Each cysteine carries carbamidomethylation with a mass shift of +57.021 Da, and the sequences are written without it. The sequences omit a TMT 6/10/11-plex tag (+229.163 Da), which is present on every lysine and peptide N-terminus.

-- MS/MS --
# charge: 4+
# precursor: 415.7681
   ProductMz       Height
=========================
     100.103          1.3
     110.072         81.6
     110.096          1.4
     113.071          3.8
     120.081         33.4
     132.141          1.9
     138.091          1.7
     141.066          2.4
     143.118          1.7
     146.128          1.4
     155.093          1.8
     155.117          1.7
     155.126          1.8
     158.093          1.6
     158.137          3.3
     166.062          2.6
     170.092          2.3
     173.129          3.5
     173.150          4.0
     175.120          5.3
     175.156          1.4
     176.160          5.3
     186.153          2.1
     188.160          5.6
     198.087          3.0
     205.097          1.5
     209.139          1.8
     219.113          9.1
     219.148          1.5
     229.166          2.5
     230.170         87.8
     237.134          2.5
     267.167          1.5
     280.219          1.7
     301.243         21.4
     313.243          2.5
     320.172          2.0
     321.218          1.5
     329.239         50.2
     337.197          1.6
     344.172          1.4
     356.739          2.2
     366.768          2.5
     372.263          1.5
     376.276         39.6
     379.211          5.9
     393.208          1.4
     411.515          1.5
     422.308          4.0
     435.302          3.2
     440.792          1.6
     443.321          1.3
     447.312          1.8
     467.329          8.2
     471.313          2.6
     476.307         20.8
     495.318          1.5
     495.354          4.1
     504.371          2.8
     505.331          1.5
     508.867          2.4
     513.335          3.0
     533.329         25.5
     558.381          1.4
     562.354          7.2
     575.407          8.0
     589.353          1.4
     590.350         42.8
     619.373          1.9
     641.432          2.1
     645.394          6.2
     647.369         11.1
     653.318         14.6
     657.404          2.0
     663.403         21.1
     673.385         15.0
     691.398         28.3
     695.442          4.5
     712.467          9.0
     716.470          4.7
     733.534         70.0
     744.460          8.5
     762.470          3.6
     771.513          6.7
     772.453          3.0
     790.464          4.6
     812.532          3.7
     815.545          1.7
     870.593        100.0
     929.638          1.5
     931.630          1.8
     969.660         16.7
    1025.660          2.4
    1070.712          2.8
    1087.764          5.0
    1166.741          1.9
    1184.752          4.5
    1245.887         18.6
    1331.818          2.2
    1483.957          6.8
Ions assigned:
immonium H: 110.07
immonium F: 120.08
internal FG: 205.10
internal VH-CO: 209.14
tag ion: 230.17
internal VH: 237.13
a1: 301.24
b1: 329.24
y1: 376.28
precursor-NH3++++: 411.52
b2: 476.31
a3: 505.33
b3: 533.33
a4: 562.35
b4: 590.35
y8-H2O++: 657.40
a5: 663.40
b5-H2O: 673.39
b5: 691.40
internal TVHK: 695.44
y2: 733.53
a6: 762.47
b6-H2O: 772.45
b6: 790.46
y3: 870.59
y4: 969.66
y5: 1070.71
y7-H2O: 1166.74
y7: 1184.75
y8: 1331.82
Interpretation: VFGGTVHKK [99%]
PTMs: only the fixed ones
Calculated mass: 1659.0440 Da
Mass error: -0.5 ppm
Cleavages seen: 8 of 8
Precursor neutral mass: 1659.043 Da

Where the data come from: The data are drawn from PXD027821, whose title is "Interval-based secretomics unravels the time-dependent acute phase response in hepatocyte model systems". The sample derives from Homo sapiens. Experimental condition: material: secretome (cell culture supernatant). Digestion protease: trypsin. Note that the instrument was Q Exactive.